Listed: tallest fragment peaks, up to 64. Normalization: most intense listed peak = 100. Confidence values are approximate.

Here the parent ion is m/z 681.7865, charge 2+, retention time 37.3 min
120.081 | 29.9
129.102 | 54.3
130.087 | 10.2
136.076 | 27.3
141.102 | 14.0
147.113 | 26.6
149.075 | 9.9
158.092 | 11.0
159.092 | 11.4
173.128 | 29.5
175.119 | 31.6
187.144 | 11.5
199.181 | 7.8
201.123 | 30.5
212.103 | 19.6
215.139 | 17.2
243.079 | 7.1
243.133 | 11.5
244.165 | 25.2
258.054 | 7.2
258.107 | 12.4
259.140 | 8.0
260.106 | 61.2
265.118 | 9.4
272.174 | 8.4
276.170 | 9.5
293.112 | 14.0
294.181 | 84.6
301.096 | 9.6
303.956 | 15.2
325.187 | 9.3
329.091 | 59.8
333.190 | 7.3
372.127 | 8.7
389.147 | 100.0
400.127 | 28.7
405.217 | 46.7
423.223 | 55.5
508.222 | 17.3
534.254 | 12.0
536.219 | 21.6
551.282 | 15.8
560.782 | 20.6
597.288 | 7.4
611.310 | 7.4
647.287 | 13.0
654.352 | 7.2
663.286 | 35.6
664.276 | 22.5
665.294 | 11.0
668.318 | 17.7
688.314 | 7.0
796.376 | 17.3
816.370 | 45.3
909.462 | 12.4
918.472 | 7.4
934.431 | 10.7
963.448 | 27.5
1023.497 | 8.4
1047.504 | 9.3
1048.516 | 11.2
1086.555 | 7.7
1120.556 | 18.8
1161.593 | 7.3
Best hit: C[Carbamidomethyl]N[Ammonia-loss]AAFGANDFHR - likely, 65%; else something unlisted - long shot, 35%
Annotated peaks: 175.12 y1; 688.31 y5; 816.37 y7; 963.45 y8; 258.05 b2; 329.09 b3; 400.13 b4; 158.09 y1-NH3; 301.10 a3; 120.08 Imm-F

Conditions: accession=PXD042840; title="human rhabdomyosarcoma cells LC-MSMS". The material is from Homo sapiens. Conditions of this sample: strain: RD cell line; EV-A71 strain H; material: cells; medium: DMEM with 2% FBS; treatment: EV-A71 infection + vehicle (PBS); dose: MOI 0.01; time: 24 h. Enzyme used for proteolysis: trypsin. The peptide ions were fragmented by HCD; the mass spectrometer was Q Exactive HF.